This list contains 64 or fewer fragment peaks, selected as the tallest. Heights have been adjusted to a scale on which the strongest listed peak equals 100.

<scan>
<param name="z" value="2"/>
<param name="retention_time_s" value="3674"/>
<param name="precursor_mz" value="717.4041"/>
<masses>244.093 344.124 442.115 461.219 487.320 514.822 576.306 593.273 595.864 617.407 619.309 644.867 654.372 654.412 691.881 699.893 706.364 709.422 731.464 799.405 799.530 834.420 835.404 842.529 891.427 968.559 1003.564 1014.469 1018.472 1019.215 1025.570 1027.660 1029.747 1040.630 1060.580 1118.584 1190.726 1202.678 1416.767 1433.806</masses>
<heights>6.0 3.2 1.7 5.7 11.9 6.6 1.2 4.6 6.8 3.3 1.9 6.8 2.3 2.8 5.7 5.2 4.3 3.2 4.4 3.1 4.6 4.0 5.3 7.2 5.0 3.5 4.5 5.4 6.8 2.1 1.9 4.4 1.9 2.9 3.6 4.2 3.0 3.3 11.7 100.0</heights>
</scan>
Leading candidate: NEYGKLEILGIGK
Est. probability: 0.90
Chemical formula: C65H108N16O20; Matched intensity: 52%; Backbone bonds with an ion: 5 of 12; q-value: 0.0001; Source protein: Cell division protein FtsA (ftsA, A0A1M5FU04); Location: 25-37; Species: Flavobacterium johnsoniae; Observed mass: 1432.794 Da; Order not fixed by the main ion series: N1-E2, G4-K5, L6-I8, G10-K13
Peaks accounted for:
487.320  y5
842.529  y8
1027.660  y10
1190.726  y11
595.864  y11^2
244.093  b2
1060.580  b9
1433.806  precursor

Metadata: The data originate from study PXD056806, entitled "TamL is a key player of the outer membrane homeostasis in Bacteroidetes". Sample organism: Flavobacterium johnsoniae. The sample: medium: CYE medium. The proteins were cleaved with trypsin. The mass spectrometer was timsTOF Pro.